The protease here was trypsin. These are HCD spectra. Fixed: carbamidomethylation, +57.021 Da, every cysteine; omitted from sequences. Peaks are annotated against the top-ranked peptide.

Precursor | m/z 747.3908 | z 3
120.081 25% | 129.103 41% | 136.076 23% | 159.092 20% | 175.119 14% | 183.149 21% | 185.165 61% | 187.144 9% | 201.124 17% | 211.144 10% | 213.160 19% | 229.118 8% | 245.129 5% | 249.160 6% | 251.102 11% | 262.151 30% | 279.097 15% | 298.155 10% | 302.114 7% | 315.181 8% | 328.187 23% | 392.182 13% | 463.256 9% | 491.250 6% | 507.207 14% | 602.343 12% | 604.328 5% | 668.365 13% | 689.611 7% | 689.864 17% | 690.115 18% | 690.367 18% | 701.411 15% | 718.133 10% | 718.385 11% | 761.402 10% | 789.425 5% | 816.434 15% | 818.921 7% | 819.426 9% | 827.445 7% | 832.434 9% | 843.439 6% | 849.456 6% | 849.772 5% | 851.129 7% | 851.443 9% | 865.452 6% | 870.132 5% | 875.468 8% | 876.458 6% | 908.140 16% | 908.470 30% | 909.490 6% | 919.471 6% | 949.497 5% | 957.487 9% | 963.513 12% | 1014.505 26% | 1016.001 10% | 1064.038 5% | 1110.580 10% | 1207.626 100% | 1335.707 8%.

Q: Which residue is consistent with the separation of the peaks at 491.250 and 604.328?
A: That is a gap of 113.078, so it matches leucine or isoleucine (L/I) (residue mass 113.084).

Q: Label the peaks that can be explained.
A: 175.119 -> y1; 602.343 -> y4; 701.411 -> y5; 816.434 -> y6; 963.513 -> y7; 1110.580 -> y8; 1207.626 -> y9; 1335.707 -> y10; 668.365 -> y10++; 761.402 -> y11++; 818.921 -> y12++; 875.468 -> y13++; 1014.505 -> y15++; 1064.038 -> y16++; 213.160 -> b2; 328.187 -> b3; 491.250 -> b4; 604.328 -> b5; 185.165 -> a2; 463.256 -> a4; 201.124 -> int ID-CO; 229.118 -> int ID; 245.129 -> int PF; 251.102 -> int DY-CO; 279.097 -> int DY; 302.114 -> int DW; 315.181 -> int WK; 392.182 -> int DYI; 507.207 -> int DYID; 120.081 -> immonium F; 136.076 -> immonium Y; 159.092 -> immonium W; 819.426 -> y12++ M+1

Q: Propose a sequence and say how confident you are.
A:
* LVDYIDWKPFFDVWQLR [99%]

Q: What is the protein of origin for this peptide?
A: Methionine synthase (MTR, Q99707), residues 969 to 985.

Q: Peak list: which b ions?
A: b2, b3, b4 and b5.

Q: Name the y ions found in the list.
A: y1, y4, y5, y6, y7, y8, y9, y10, y11, y12, y13, y15 and y16.

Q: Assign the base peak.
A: Peak m/z 1207.626 -> y9: the last 9 residues (PFFDVWQLR), charge 1+.